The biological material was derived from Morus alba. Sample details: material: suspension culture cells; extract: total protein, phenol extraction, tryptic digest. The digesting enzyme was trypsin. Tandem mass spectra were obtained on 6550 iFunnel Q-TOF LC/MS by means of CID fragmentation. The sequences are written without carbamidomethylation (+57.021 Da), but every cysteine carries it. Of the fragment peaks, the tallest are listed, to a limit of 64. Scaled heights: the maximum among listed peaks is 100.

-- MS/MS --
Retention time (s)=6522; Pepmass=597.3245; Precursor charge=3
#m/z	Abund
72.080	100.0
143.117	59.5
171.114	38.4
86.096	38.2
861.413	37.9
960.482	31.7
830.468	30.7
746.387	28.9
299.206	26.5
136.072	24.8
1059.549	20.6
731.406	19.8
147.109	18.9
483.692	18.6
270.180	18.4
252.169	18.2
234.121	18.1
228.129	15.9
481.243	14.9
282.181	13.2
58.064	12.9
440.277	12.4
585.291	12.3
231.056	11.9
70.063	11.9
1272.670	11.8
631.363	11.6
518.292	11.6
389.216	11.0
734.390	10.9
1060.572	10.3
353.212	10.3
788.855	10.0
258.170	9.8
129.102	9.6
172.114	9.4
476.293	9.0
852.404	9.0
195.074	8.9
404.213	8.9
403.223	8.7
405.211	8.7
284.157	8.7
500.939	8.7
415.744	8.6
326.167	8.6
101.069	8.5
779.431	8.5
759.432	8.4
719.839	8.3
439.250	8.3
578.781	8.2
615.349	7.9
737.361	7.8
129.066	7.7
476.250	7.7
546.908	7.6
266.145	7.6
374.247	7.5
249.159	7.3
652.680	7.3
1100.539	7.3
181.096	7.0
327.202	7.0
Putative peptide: AVGVLYQVVDDILEEK, probability 0.99
Theoretical neutral mass: 1788.9509 Da
Error: +0.4 ppm
Cleavages seen: 11 of 15
Protein: Heterodimeric geranylgeranyl pyrophosphate synthase small subunit (L484_001146, W9RIP4)
Protein positions: 247-262
Precursor neutral mass: 1788.952 Da
Order taken from the database: A1-V2, Y6-Q7, L13-E15
Ion assignments:
y1 147.109
y5 631.363
y6 746.387
y7 861.413
y8 960.482
y9 1059.549
b2 171.114
b3 228.129
b4 327.202
b5 440.277
b7 731.406
b8 830.468
b12 1272.670
y1-H2O 129.102
a2 143.117
a4 299.206
int(GVL) 270.180
int(LYQ) 405.211
immonium V 72.080
immonium L/I 86.096
immonium Q 101.069
immonium Y 136.072